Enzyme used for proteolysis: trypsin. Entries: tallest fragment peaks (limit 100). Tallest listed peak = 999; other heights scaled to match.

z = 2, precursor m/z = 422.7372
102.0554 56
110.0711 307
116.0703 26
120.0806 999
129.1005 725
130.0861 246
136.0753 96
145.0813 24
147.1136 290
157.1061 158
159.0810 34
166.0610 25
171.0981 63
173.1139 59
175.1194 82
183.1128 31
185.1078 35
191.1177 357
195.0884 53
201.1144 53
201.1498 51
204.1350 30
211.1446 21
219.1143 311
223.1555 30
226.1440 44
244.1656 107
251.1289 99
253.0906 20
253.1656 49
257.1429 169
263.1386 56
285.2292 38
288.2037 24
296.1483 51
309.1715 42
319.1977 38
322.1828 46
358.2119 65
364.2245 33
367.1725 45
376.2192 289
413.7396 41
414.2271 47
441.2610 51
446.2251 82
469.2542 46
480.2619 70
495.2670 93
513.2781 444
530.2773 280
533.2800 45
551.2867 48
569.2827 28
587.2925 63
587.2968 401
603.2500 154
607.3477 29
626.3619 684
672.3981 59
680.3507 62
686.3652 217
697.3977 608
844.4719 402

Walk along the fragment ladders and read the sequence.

The precursor is at m/z 422.7372, its charge is 2+, and its neutral mass is 843.460 Da.

y series, read from the C-terminus, beginning at water plus a proton (19.018):
y1 147.1136: +128.0958 = K
y3 319.1977: +172.0841 = maybe A + T; order not shown
y4 376.2192: +57.0215 = G
y5 513.2781: +137.0589 = H
y6 626.3619: +113.0838 = L/I
y7 697.3977: +71.0358 = A
Going from the last y ion to the whole peptide (MH+): 147.07 = F

b series from the N-terminal end, starting value H+ (1.007):
b2 219.1143: +218.1070 = maybe A + F; order not shown
b4 469.2542: +250.1399 = maybe H + L/I; order not shown

Partial sequence: FALHG(172.0841 Da)K. I and L are not distinguished.

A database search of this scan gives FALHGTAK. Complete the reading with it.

The gap of 172.0841 is TA, calculated 172.085.
The peptide's calculated mass is 843.460 Da.

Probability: 99%
Fragment assignments: 147.1136 [y1 +K]; 319.1977 [y3 +TA]; 376.2192 [y4 +G]; 513.2781 [y5 +H]; 257.1429 [y5^2+]; 626.3619 [y6 +L]; 697.3977 [y7 +A]; 219.1143 [b2 +FA]; 469.2542 [b4 +LH]; 129.1005 [y1-H2O]; 130.0861 [y1-NH3]; 358.2119 [y4-H2O]; 495.2670 [y5-H2O]; 680.3507 [b7-H2O]; 191.1177 [a2]; 441.2610 [a4]; 414.2271 [p-NH3^2+]; 844.4719 [p]; 195.0884 [internal-HG]; 367.1725 [internal-HGTA]; 110.0711 [immonium H]; 120.0806 [immonium F]